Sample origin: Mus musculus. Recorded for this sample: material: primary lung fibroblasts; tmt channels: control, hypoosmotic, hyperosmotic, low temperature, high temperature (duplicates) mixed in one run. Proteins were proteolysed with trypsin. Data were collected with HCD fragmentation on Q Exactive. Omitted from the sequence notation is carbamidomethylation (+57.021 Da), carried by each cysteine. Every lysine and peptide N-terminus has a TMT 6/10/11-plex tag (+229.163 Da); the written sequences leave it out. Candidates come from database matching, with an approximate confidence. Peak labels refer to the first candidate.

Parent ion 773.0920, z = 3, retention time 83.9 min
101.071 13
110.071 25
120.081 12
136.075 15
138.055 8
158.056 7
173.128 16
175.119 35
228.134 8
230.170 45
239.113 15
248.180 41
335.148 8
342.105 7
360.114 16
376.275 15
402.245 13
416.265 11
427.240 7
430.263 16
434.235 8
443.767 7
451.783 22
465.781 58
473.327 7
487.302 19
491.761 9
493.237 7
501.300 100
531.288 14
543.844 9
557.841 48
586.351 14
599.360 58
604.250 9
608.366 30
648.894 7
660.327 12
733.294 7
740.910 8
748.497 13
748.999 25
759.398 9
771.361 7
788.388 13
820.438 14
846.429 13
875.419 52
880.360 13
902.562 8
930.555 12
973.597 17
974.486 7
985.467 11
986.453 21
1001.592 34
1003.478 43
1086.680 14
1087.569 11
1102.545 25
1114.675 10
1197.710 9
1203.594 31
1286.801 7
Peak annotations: y1 (175.119) | y3 (402.245) | y4 (531.288) | y5 (660.327) | y6 (788.388) | y7 (875.419) | y8 (1003.478) | y9 (1102.545) | y10 (1203.594) | b6^2 (430.263) | b7 (930.555) | b7^2 (465.781) | b8 (1001.592) | b8^2 (501.300) | b9 (1114.675) | b9^2 (557.841) | b10^2 (608.366) | y6-17 (771.361) | y8-18 (985.467) | y8-17 (986.453) | y8-18^2 (493.237) | b10-18 (1197.710) | b10-18^2 (599.360) | b11-18^2 (648.894) | a7 (902.562) | a8 (973.597) | a9 (1086.680) | int VQ (228.134) | imm. Q (101.071) | intact tag (230.170)
Peptide candidates:
1) RTLTGTAALTVQSQEENLR, 99%
Elemental formula: C94[13C]4H170N29[15N]O34 | Explained intensity: 64% | Backbone bonds with an ion: 12 of 18 | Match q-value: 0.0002 | Stretches of unproven order: R1-T6, N17-L18